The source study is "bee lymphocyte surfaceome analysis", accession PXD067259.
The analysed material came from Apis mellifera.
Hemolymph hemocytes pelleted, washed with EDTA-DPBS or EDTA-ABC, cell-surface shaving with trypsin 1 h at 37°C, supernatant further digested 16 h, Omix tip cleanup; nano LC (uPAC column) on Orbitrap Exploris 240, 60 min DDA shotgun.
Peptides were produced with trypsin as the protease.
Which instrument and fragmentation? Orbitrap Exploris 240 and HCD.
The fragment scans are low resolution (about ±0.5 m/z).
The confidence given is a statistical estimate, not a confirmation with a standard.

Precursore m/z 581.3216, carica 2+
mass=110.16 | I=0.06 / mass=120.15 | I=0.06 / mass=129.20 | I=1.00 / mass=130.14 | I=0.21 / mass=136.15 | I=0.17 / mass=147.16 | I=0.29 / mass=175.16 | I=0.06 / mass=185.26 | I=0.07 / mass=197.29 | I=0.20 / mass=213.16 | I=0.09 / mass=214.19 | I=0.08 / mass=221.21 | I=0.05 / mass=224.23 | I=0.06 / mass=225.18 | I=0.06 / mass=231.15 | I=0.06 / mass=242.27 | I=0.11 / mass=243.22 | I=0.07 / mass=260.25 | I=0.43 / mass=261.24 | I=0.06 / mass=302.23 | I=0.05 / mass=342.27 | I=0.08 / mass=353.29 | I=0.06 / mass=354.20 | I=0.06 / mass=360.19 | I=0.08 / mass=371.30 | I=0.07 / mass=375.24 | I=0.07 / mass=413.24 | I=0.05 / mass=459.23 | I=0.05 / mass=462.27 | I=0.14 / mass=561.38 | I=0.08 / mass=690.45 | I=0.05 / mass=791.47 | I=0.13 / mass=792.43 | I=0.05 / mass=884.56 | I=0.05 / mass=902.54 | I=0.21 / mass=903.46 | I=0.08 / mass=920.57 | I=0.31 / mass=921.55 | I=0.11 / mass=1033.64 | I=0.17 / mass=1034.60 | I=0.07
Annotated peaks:
129.20 → y1-H2O
147.16 → y1
224.23 → b2-H2O
225.18 → b2-NH3
242.27 → b2
260.25 → y2
353.29 → b3-H2O
371.30 → b3
375.24 → y3
462.27 → y4
561.38 → y5
690.45 → y6
791.47 → y7
792.43 → y7 13C
884.56 → b8-H2O
902.54 → b8
920.57 → y8
921.55 → y8 13C
1033.64 → y9
1034.60 → y9 13C
Leading candidate: KIETEVSDLK [confident, 99%]
Chemical formula: C50H88N12O19
Calculated monoisotopic mass: 1160.6289 Da
Mass error: -0.2 ppm
Explained intensity: 68%
Bonds covered: 9 of 9
Taxon: Apis mellifera
Observed mass: 1160.629 Da
Order taken from the database: none